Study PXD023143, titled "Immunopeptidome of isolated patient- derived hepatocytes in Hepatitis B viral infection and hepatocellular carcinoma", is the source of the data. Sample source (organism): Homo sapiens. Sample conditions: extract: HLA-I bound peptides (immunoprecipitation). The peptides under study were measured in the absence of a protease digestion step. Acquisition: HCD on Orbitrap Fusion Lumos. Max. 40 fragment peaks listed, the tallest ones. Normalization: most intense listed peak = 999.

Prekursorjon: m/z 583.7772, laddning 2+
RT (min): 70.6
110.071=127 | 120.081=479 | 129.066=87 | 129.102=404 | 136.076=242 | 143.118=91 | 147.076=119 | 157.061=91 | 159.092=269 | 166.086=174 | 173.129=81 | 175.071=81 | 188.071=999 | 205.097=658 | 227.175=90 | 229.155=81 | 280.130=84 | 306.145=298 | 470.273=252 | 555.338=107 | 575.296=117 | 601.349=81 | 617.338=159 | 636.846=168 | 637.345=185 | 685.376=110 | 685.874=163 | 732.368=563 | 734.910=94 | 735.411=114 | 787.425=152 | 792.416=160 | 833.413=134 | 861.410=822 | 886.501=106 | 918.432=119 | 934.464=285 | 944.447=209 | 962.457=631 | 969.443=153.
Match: RVVDFDETW
ID confidence: 99%
Modifications: none
Precursor mass error: -0.5 ppm
Bonds covered: 5 of 8
From protein: Cullin-2 (CUL2, Q13617)
Protein positions: 6-14
Organism: Homo sapiens
Neutral mass: 1165.540 Da
Residues whose order the peaks leave open: R1-D4
Peak identities:
imm F: 120.081
imm W: 159.092
y1: 205.097
y2: 306.145
b4: 470.273
b5: 617.338
b6: 732.368
a7: 833.413
b7: 861.410
a8: 934.464
b8-H2O: 944.447
b8: 962.457